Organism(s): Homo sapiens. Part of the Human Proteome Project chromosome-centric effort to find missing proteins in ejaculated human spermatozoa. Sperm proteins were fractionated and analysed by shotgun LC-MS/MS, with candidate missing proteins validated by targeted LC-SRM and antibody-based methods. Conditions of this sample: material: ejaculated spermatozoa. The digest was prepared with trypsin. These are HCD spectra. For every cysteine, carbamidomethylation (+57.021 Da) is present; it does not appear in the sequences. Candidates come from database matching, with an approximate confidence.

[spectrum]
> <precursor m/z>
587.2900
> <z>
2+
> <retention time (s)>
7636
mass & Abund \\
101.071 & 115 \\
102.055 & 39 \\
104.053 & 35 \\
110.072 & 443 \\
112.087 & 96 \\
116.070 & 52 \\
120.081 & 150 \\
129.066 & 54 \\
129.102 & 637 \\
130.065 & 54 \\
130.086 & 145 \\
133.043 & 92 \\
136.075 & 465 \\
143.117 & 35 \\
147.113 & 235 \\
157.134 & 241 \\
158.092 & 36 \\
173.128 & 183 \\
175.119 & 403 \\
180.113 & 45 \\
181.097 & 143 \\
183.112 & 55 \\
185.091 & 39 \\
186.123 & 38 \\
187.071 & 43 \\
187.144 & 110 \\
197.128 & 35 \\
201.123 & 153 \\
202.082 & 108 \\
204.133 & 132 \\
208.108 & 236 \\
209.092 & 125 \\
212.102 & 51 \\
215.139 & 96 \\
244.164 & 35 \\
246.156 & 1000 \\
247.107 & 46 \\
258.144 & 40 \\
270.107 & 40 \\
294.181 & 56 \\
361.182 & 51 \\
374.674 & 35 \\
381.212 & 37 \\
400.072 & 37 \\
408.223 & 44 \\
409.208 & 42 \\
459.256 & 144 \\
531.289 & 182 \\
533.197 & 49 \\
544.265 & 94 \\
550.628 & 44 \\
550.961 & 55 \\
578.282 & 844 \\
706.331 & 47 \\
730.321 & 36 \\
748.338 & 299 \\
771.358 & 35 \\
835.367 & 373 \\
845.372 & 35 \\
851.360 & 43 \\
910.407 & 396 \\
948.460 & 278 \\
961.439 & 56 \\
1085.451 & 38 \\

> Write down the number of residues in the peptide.
The peptide is 11 residues long.

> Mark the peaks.
175.119 y1+ +R; 246.156 y2+ +A; 361.182 y3+ +D; 531.289 y5+ +GL; 748.338 y7+ +CG; 374.674 y7++; 835.367 y8+ +S; 948.460 y9+ +L; 158.092 y1-NH3+; 730.321 y7-H2O+; 208.108 b2-H2O+; 209.092 b2-NH3+; 408.223 b4-H2O+; 409.208 b4-NH3+; 910.407 b9-H2O+; 101.071 a1+; 578.282 precursor-H2O++; 173.128 LS-CO internal; 183.112 LS-H2O internal; 187.071 DA internal; 201.123 LS internal; 112.087 R-NH3 immonium; 133.043 C(cam) immonium

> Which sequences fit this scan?
QPLSCGGLDAR [almost certain]

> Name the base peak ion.
m/z 246.156 is due to y2+, that is, the last 2 residues (AR), charge 1+.

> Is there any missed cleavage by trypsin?
None present.

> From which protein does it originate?
Transmembrane protein 231 (TMEM231, Q9H6L2), residues 182 to 192.

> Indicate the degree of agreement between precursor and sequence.
Computed m/z 587.2877, giving +4.0 ppm error.